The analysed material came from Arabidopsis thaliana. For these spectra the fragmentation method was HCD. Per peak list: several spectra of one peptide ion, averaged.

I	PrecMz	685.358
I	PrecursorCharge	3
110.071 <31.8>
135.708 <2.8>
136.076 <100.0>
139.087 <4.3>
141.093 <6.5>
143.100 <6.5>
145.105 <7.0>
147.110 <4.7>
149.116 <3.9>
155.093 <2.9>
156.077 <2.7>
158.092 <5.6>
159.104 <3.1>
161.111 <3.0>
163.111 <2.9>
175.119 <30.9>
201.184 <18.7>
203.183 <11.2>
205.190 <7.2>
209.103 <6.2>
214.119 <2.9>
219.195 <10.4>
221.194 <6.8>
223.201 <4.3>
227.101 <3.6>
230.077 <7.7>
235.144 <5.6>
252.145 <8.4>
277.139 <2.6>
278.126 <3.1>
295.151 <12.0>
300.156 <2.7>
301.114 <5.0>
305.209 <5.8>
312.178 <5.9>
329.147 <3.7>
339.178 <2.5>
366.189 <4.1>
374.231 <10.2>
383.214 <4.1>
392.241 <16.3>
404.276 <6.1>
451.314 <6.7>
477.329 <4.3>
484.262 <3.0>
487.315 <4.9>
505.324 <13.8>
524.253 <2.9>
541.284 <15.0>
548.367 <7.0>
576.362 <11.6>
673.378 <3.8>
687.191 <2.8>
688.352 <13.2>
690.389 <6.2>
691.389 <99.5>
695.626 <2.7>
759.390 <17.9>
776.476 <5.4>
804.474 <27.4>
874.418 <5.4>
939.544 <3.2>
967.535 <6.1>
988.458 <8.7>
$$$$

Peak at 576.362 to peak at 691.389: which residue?
The step is 115.027; aspartate (D) has residue mass 115.027 and matches it.

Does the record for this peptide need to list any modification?
Yes, an iTRAQ 8-plex tag on the N-terminus.

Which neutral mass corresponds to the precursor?
By the relation M = (m/z − 1.00728) × 3, M is 2053.052 Da.

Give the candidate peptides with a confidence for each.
{"(itraq8)-SLADLYVNDAFGTAHR": "secure, 99%"}

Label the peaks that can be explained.
175.119 -> y1, 312.178 -> y2, 383.214 -> y3, 484.262 -> y4, 541.284 -> y5, 688.352 -> y6, 759.390 -> y7, 874.418 -> y8, 988.458 -> y9, 392.241 -> b1, 505.324 -> b2, 576.362 -> b3, 691.389 -> b4, 804.474 -> b5, 967.535 -> b6, 158.092 -> y1-NH3, 295.151 -> y2-NH3, 366.189 -> y3-NH3, 524.253 -> y5-NH3, 487.315 -> b2-H2O, 673.378 -> b4-H2O, 477.329 -> a2, 548.367 -> a3, 776.476 -> a5, 939.544 -> a6, 209.103 -> int. AH, 214.119 -> int. VN, 230.077 -> int. ND, 300.156 -> int. LAD, 301.114 -> int. NDA, 329.147 -> int. VND, 110.071 -> imm H, 136.076 -> imm Y, 305.209 -> cleaved tag

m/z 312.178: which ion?
m/z 312.178 is assigned as y2, that is, the last 2 residues (HR), charge 1+.

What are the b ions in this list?
b1, b2, b3, b4, b5 and b6.

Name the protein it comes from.
Phosphoglycerate kinase 1, chloroplastic (PGK1, Q9LD57), residues 215 to 230; number of other genes with the same peptide: 1.